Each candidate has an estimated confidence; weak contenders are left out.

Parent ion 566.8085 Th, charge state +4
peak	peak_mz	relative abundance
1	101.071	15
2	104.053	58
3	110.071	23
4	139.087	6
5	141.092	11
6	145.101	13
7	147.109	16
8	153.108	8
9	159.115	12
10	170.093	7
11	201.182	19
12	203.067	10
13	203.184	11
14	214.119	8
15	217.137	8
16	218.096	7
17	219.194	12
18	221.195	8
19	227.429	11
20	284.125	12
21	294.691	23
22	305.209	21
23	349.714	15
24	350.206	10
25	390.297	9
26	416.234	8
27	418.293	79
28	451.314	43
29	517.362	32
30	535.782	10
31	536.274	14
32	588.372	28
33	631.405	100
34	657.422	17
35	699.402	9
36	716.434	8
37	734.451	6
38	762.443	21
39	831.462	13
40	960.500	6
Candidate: (+304.21)-LVNMLDSVQEN(+0.98)QHK(+304.21)
Probability correct: 99%
Modified residues: an iTRAQ 8-plex tag on the N-terminus, deamidation on N11 and an iTRAQ 8-plex tag on K14 | Elemental formula: C83[13C]14H162N26[15N]2O31S | Mass error: -1.9 ppm | Share of listed intensity explained: 74% | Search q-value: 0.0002 | From protein: Caveolae associated protein 2 (CAVIN2, A0A452FAV0) | Location: 65-78 | Protein's organism: Capra hircus | Measured neutral mass: 2263.205 Da
Interpreted peaks:
- 101.071: Q immonium
- 104.053: M immonium
- 110.071: H immonium
- 203.067: int DS
- 214.119: int VN
- 294.691: y(2)++
- 305.209: whole tag
- 350.206: y(3)-NH3++
- 390.297: a(1)
- 416.234: y(4)++
- 418.293: b(1)
- 451.314: y(1)
- 517.362: b(2)
- 535.782: y(6)-H2O++
- 536.274: y(6)-NH3++
- 588.372: y(2)
- 631.405: b(3)
- 699.402: y(3)-NH3
- 716.434: y(3)
- 734.451: a(4)
- 762.443: b(4)
- 831.462: y(4)
- 960.500: y(5)

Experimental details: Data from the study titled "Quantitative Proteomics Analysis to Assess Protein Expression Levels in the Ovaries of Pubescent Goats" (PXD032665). The specimen is from Capra hircus. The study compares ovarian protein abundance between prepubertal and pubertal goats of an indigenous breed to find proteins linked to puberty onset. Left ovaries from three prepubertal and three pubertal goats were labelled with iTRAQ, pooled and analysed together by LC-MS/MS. Recorded for this sample: strain: Anhui white goat; material: ovary; itraq mix: prepubertal and pubertal ovaries. Enzyme used for proteolysis: trypsin. Data acquired on Q Exactive HF.